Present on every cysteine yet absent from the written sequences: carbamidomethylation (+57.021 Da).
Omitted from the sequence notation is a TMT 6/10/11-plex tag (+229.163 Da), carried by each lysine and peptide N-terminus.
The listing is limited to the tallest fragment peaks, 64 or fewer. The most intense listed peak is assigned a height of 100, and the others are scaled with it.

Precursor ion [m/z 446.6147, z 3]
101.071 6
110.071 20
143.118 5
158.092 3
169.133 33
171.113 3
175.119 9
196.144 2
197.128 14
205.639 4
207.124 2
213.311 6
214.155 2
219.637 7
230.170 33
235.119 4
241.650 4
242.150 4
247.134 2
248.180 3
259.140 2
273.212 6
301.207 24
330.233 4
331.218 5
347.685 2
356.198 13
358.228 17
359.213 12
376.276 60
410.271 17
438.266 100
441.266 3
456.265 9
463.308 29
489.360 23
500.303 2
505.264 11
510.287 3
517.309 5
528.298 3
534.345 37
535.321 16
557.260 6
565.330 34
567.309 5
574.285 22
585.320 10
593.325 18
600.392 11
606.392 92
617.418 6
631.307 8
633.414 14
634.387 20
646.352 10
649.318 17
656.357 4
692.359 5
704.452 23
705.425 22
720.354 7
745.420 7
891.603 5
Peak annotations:
- y_1, 376.276
- y_2, 463.308
- y_3, 534.345
- y_4, 633.414
- y_5, 704.452
- b_1, 301.207
- b_2, 438.266
- b_2^2+, 219.637
- b_3, 535.321
- b_4, 634.387
- b_5, 705.425
- b_3-H2O, 517.309
- a_1, 273.212
- a_2, 410.271
- a_4, 606.392
- VA-CO internal, 143.118
- PV-CO internal, 169.133
- VA internal, 171.113
- PV internal, 197.128
- HP-CO internal, 207.124
- HP internal, 235.119
- AVA internal, 242.150
- immonium H, 110.071
- intact tag, 230.170
Leading candidate: AHPVAVASK (confidence 0.99)
Calculated mass: 1336.8233 Da | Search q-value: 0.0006 | Protein match: Methyl-CpG-binding domain protein 1 (MBD1, Q9UIS9) | Position in protein: 76-84 | Order not shown by the fragments: none

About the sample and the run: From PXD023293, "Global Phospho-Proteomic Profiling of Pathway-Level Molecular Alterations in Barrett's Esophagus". Source organism: Homo sapiens. The sample: material: esophageal biopsy; multiplexed: Barrett's esophagus, paired adjacent normal and non-Barrett's control biopsies. The protease used was trypsin. These spectra were measured on Q Exactive HF-X. Charge deconvolution was applied to those fragments whose charge was readable.